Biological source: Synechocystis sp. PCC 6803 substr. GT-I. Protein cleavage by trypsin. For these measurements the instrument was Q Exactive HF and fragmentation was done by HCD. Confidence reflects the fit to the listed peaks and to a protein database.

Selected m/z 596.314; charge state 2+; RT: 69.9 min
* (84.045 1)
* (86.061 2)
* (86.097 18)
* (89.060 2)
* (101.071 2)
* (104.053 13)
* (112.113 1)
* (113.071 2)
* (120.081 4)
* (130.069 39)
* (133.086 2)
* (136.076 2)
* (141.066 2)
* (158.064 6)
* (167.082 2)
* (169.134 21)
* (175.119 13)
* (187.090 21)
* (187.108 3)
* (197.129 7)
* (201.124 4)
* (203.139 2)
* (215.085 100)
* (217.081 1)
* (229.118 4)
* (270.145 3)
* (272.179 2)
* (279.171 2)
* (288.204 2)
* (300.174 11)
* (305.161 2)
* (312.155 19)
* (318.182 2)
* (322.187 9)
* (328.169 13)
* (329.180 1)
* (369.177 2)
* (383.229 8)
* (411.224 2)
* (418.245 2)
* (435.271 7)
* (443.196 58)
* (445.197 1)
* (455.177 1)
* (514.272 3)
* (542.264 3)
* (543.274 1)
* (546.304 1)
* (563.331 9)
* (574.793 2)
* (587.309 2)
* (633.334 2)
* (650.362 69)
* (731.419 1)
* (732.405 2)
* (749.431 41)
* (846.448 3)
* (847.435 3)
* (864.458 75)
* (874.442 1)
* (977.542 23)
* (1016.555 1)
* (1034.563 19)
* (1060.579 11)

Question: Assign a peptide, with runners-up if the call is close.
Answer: [+26.0157]-MGLDVSQLFR
Confidence: high, 90%
Other candidates: nothing close

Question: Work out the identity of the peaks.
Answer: 84.05 [imm Q-NH3]; 86.10 [imm L/I]; 101.07 [imm Q]; 104.05 [imm M]; 120.08 [imm F]; 130.07 [a_1]; 158.06 [b_1]; 175.12 [y_1]; 187.09 [a_2]; 187.11 [internal VS]; 201.12 [internal LD-CO]; 215.09 [b_2]; 229.12 [internal LD]; 300.17 [a_3]; 305.16 [y_2-NH3]; 322.19 [y_2]; 328.17 [b_3]; 329.18 [internal SQL]; 418.25 [y_3-NH3]; 435.27 [y_3]; 443.20 [b_4]; 514.27 [a_5]; 542.26 [b_5]; 546.30 [y_4-NH3]; 563.33 [y_4]; 587.31 [precursor-H2O 2+]; 633.33 [y_5-NH3]; 650.36 [y_5]; 731.42 [y_6-H2O]; 732.41 [y_6-NH3]; 749.43 [y_6]; 846.45 [y_7-H2O]; 847.44 [y_7-NH3]; 864.46 [y_7]; 977.54 [y_8]; 1016.56 [y_9-H2O]; 1034.56 [y_9]